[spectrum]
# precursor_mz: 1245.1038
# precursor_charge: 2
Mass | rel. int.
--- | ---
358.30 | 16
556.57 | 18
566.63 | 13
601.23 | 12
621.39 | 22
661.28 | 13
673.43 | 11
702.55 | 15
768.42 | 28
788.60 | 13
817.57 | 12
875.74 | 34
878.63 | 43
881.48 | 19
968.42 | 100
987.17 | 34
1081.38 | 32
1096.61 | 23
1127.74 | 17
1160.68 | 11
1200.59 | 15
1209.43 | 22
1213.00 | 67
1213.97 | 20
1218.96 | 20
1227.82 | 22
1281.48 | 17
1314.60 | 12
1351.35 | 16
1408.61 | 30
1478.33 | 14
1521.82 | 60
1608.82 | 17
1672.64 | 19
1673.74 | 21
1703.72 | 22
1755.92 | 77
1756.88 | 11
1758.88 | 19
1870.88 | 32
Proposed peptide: (+26)-AVTGYTDPYTGQQISLFQAM(ox)QK (doubtful)
Explained peaks:
y5	621.39
y6	768.42
y7	881.48
y8	968.42
y15	1755.92
y15(2+)	878.63
y16	1870.88
y19(2+)	1096.61
b13	1408.61
b14	1521.82
b15	1608.82
b6-H2O	601.23
y15 isotope	1756.88

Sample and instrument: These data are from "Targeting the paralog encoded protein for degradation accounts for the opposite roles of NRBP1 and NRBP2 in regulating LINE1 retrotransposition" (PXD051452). The sample under study is from Homo sapiens. Cleavage enzyme: trypsin. The fragment scans are low resolution (about ±0.5 m/z).